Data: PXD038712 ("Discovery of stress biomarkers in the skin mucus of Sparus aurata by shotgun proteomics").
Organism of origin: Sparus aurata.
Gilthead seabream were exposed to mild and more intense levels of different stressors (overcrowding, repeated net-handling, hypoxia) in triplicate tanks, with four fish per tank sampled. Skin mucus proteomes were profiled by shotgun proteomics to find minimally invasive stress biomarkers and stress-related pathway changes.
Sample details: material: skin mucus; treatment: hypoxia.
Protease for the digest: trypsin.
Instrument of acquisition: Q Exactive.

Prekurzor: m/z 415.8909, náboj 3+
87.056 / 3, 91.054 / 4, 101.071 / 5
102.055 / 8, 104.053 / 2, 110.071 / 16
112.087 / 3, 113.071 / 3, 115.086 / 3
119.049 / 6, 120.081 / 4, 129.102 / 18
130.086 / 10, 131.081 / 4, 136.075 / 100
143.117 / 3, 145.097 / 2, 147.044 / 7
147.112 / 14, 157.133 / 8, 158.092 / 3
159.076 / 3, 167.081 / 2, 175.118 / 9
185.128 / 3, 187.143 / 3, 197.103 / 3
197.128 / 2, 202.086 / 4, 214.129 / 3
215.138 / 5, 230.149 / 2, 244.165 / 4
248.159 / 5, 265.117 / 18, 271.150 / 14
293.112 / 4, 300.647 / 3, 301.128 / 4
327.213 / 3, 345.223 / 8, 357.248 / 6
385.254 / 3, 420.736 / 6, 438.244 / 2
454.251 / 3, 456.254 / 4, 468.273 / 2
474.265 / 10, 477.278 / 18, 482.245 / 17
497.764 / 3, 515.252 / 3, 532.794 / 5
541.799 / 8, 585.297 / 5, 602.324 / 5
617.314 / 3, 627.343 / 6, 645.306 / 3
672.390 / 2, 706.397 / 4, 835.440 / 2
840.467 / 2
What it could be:
  YELGRPPANTK	99%
Chemical formula: C55H88N16O17
Precursor error: -0.4 ppm
Explained intensity: 54%
Residues whose order the peaks leave open: G4-R5, P6-N9
Marked peaks: imm(N) at 87.056, imm(E) at 102.055, imm(R-NH3) at 112.087, y1-H2O at 129.102, y1-NH3 at 130.086, imm(Y) at 136.075, y1 at 147.112, internal-GR at 214.129, y2-H2O at 230.149, y2 at 248.159, a2 at 265.117, b2 at 293.112, internal-LGR at 327.213, y8++ at 420.736, internal-ELGR at 456.254, y9-H2O++ at 468.273, y9++ at 477.278, y10-H2O++ at 532.794, y10++ at 541.799, y6 at 627.343, y8 at 840.467